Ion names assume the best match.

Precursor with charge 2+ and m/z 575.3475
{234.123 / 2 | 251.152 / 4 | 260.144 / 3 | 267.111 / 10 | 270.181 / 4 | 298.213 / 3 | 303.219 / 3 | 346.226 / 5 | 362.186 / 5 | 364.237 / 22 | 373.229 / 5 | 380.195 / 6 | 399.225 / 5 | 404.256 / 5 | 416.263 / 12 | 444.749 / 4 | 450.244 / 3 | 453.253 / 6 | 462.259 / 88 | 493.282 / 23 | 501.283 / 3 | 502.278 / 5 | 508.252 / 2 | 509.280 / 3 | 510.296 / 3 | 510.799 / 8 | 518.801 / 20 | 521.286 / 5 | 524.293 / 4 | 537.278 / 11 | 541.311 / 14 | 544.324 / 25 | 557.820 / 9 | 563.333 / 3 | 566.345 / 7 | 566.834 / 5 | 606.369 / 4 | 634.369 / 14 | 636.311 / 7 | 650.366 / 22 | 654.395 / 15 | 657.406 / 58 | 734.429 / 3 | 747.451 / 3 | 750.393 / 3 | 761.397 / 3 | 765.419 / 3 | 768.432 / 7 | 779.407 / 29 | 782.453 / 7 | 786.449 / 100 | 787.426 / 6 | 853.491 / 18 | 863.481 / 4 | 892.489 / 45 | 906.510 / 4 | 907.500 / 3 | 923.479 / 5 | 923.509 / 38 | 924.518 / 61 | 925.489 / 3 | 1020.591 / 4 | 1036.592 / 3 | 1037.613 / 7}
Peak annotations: 786.449: y6; 462.259: y7 2+; 657.406: y5; 923.509: y7; 544.324: y4; 493.282: b4; 364.237: b3; 518.801: y8 2+; 416.263: y3; 267.111: internal HE; 566.345: precursor-H2O 2+; 768.432: y6-H2O; 453.253: y7-H2O 2+; 380.195: internal LHE; 566.834: precursor-NH3 2+; 346.226: b3-H2O; 362.186: internal LHE-H2O; 606.369: b5; 251.152: internal LH; 734.429: b6; 1036.592: y8; 508.252: internal HELQ
Best candidate: LLHELQQLR
Confidence in the match: 90%
Mods: none; Formula: C51H88N16O14; Precursor error: +12.0 ppm; Bond coverage: 6 of 8; Observed mass: 1148.680 Da
Further peaks fit a co-eluting peptide: ILAAQLHIGSK, 2+, precursor 575.85. Ions: 298.213: b3; 541.311: y5; 654.395: y6; 747.451: b7; 782.453: y7; 853.491: y8; 1037.613: y10

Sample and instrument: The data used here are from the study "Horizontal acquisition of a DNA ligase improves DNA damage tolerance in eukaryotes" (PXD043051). The biological material was derived from Adineta vaga. Experimental condition: material: whole animal soluble protein extract. Digestion of the proteins employed trypsin. Source instrument: timsTOF Pro.